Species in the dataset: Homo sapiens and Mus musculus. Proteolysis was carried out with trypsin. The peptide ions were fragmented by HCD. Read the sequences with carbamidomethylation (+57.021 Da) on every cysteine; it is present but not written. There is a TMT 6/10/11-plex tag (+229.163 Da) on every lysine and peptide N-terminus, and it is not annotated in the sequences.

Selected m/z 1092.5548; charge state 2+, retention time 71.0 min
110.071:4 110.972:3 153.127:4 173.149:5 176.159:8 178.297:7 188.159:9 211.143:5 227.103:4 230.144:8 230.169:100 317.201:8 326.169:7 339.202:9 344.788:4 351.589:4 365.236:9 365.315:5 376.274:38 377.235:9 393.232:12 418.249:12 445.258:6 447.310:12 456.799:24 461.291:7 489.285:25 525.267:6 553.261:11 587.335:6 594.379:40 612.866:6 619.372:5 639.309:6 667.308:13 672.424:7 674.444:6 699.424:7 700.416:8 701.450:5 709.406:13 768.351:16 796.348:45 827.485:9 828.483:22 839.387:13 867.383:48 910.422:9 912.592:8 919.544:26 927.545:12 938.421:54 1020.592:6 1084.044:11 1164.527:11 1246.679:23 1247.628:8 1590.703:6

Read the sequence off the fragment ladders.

Precursor at m/z 1092.5548 and 2+, hence neutral mass 2183.095 Da.

The y series is read from the C-terminus and starts from water plus a proton (19.018):
y1 376.274: +357.256 = K(+229.16)
y2 447.310: +71.036 = A
y3 594.379: +147.069 = F
y4 709.406: +115.027 = D
y6 919.544: +210.138 = a gap, perhaps L/I + P
y7 1020.592: +101.048 = T
y9 1246.679: +226.087 = a gap, perhaps E + P
Remaining mass between the last y ion and MH+: 937.42 = a gap, left open

b series, N-terminal end first, starting from the mass of a proton (1.007):
b1 393.232: +392.225 = Y with the terminal +229.16
b2 553.261: +160.029 = C(+57.02)
b3 667.308: +114.047 = N
b4 796.348: +129.040 = E
b5 867.383: +71.035 = A
b6 938.421: +71.038 = A
b8 1164.527: +226.106 = a gap, perhaps E + P

So far the sequence reads YCNEAA[226.106 Da]T[210.138 Da]DFAK, with masses in place of the unread parts.

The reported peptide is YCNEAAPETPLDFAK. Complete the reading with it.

PE weighs 226.095, for the gap of 226.106.
PL weighs 210.137, for the gap of 210.138.
Whole peptide: calculated 2183.097 Da, measured 2183.095.

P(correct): 0.99
Marked peaks:
ion	m/z
internal-PL	211.143
internal-PE	227.103
whole tag	230.169
internal-PLD	326.169
a(1)	365.236
y(1)	376.274
b(1)	393.232
y(2)	447.310
a(2)	525.267
b(2)	553.261
y(3)	594.379
a(3)	639.309
b(3)	667.308
y(4)	709.406
a(4)	768.351
b(4)	796.348
a(5)	839.387
b(5)	867.383
a(6)	910.422
y(6)	919.544
b(6)	938.421
y(7)	1020.592
precursor-NH3++	1084.044
b(8)	1164.527
y(9)	1246.679